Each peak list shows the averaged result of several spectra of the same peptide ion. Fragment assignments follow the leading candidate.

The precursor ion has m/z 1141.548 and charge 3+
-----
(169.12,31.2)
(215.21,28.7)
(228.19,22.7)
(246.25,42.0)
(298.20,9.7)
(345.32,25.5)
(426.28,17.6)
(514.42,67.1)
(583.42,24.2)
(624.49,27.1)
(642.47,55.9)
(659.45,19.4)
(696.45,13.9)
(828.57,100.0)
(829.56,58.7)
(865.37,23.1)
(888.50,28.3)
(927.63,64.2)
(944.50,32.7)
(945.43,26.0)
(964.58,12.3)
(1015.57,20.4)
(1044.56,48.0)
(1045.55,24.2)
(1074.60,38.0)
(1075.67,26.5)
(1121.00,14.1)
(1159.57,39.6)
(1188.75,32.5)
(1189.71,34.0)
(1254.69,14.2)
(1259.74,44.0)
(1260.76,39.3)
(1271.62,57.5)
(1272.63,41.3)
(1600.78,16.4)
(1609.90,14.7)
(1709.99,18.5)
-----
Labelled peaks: 228.19 (y2-H2O+); 246.25 (y2+); 345.32 (y3+); 624.49 (y6-H2O+); 642.47 (y6+); 696.45 (a8+); 828.57 (y7+); 829.56 (y7+ iso1); 927.63 (y8+); 944.50 (b10+); 1015.57 (a11+); 1074.60 (y9+); 1075.67 (y9+ iso1); 1188.75 (y10+); 1254.69 (b13-NH3+); 1259.74 (y11+); 1260.76 (y11+ iso1); 1271.62 (b13+); 1272.63 (b13+ iso1); 1600.78 (b17+); 1709.99 (y15+)
Call: HASGEGANYGVDINTGGITDSFANFVWEPAVVK
Estimated confidence: strong, 90%
Modifications: none
Calculated monoisotopic mass: 3421.6215 Da
Matched intensity: 63%

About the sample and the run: Biological source: Zea mays. The method of fragmentation was HCD. MS2 resolution: low (0.5 m/z tolerance).